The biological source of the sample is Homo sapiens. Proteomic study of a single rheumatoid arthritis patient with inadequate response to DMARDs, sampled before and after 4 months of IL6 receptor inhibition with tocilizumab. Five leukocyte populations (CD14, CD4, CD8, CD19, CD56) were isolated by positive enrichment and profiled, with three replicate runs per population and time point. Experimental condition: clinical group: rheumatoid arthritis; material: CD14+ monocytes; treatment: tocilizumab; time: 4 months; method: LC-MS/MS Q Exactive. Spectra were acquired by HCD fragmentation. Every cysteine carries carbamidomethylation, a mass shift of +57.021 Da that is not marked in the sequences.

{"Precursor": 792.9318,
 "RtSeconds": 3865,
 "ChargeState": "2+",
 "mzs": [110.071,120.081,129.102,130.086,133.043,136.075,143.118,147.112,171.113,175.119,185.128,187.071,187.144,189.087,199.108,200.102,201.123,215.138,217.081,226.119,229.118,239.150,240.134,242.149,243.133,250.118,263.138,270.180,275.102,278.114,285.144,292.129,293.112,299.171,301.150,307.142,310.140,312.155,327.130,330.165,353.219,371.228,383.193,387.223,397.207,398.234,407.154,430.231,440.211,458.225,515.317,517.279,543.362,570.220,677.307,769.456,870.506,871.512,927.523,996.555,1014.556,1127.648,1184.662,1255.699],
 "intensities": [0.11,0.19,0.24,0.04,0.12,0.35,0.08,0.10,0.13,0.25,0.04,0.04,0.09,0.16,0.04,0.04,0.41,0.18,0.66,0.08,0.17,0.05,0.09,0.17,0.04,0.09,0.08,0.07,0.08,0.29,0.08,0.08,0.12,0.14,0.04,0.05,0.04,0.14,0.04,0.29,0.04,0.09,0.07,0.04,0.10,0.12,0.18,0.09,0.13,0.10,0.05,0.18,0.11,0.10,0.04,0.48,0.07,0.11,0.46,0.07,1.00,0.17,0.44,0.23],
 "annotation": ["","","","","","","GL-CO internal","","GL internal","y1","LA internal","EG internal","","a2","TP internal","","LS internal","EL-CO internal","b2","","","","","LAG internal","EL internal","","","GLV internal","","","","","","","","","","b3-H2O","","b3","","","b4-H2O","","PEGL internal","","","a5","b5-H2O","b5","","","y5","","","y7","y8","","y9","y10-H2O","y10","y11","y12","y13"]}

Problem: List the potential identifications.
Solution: SELAGLSGTPEGLVVR
Conf.: very high, 99%

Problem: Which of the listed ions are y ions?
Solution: y1, y5, y7, y8, y9, y10, y11, y12 and y13.

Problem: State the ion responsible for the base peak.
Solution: The peak at m/z 1014.556 comes from y10, that is, the last 10 residues (SGTPEGLVVR), charge 1+.

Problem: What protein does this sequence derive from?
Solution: Superkiller complex protein 2 (SKIC2, Q15477), residues 1183 to 1198.

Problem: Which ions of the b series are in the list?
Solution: b2, b3 and b5.